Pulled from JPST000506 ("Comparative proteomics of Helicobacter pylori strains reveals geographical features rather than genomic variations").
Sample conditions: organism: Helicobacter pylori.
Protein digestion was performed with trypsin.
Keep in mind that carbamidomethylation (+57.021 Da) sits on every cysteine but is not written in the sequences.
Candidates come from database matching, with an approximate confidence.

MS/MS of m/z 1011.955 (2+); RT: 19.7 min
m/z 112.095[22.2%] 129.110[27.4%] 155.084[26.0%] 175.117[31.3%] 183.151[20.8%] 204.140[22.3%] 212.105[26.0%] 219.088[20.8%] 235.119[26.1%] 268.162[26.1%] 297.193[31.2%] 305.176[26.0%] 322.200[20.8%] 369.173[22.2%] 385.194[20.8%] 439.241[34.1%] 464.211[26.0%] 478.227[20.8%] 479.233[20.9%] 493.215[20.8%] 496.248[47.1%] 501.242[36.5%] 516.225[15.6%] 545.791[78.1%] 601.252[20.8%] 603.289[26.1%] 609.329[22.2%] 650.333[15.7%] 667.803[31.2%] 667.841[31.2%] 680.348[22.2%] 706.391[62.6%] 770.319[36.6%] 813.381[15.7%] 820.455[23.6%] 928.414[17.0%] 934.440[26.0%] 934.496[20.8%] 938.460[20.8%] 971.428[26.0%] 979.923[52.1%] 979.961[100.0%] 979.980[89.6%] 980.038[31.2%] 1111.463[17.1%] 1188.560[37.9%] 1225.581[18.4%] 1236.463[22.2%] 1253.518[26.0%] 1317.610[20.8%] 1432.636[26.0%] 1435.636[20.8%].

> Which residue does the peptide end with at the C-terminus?
Arginine, i.e. R.

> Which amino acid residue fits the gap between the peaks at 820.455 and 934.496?
Gap 114.041: asparagine (N), residue mass 114.043.

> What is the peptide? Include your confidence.
M(+15.99)AGLNADEDRNNPISSFR
Confidence in the match: 0.99

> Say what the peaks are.
b2-CH4SO = 155.08 | y1 = 175.12 | b3-CH4SO = 212.11 | b2 = 219.09 | y2 = 322.20 | internal-RNN = 385.19 | y4-H2O = 478.23 | y4-NH3 = 479.23 | y4 = 496.25 | y9(2+) = 545.79 | y10(2+) = 603.29 | y5 = 609.33 | y11(2+) = 667.84 | y6 = 706.39 | y7 = 820.46 | y8 = 934.50 | y17(2+) = 938.46 | precursor-CH4SO(2+) = 979.98 | y10-NH3 = 1188.56 | y11-NH3 = 1317.61 | y12-NH3 = 1432.64